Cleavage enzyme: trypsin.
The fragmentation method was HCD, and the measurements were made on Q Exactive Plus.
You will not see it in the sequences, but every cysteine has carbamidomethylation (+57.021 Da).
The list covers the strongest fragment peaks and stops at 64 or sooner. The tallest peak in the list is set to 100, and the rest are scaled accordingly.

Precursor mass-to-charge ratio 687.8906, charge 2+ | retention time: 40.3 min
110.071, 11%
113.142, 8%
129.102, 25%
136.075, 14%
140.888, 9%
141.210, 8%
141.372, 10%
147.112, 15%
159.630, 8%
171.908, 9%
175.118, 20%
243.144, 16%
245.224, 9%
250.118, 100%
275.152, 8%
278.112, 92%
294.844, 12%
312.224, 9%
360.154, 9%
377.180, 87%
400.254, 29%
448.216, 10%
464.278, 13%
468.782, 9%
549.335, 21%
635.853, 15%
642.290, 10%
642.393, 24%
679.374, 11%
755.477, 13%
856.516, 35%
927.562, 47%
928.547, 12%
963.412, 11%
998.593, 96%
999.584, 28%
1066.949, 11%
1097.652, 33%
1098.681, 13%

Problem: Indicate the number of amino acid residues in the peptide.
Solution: A total of 13 residues.

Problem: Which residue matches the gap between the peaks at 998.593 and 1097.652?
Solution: The spacing comes out at 99.059. That corresponds to valine (V), residue mass 99.068.

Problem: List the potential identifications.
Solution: NYVAATINKPGVK (0.99)

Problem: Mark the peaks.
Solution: 250.118 (a2) | 998.593 (y10) | 278.112 (b2) | 377.180 (b3) | 927.562 (y9) | 856.516 (y8) | 1097.652 (y11) | 400.254 (y4) | 129.102 (y1-18) | 642.393 (y6) | 549.335 (y11^2) | 243.144 (NK internal) | 147.112 (y1) | 136.075 (imm Y) | 755.477 (y7) | 464.278 (y9^2) | 679.374 (precursor-17^2) | 448.216 (b4) | 360.154 (b3-17)

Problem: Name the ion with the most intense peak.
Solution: m/z 250.118 is identified as a2, representing the first 2 residues (NY), charge 1+, minus CO.

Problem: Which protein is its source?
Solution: Uncharacterized protein (Mp_3g12180, A0AAF6AZZ6), residues 102 to 114; the same sequence is also encoded elsewhere (other genes: 1).

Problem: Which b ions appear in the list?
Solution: b2, b3 and b4.

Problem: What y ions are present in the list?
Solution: y1, y4, y6, y7, y8, y9, y10 and y11.